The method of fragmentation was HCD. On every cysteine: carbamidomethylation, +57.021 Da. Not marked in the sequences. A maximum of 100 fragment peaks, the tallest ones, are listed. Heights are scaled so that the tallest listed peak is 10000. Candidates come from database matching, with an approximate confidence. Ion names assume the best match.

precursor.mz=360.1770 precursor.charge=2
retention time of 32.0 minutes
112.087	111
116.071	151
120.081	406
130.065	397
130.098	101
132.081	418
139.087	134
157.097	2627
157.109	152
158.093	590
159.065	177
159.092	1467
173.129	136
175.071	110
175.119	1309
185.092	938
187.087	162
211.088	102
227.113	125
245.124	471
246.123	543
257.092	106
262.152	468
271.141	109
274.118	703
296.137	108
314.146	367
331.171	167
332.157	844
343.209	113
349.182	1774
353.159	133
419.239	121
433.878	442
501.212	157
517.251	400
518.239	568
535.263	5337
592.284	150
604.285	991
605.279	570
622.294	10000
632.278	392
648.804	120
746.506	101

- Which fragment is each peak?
  - Imm-R-NH3, 112.087
- a2, 157.097
- y1-H2O, 157.109
- y1-NH3, 158.093
- Imm-W, 159.092
- int. SS, 175.071
- y1, 175.119
- b2, 185.092
- y2-NH3, 245.124
- int. SW-CO, 246.123
- y2, 262.152
- int. SW, 274.118
- y3-H2O, 331.171
- y3-NH3, 332.157
- y3, 349.182
- b3-H2O, 353.159
- y4-H2O, 517.251
- y4-NH3, 518.239
- y4, 535.263
- y5-H2O, 604.285
- y5, 622.294

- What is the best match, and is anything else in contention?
  PSWSSR
Chance of being right: 99%

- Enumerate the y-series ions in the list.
  y1, y2, y3, y4 and y5.

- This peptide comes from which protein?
  MAP/microtubule affinity-regulating kinase 4 (MARK4, Q96L34), residues 31 to 36 (not unique: other genes encoding it, 2).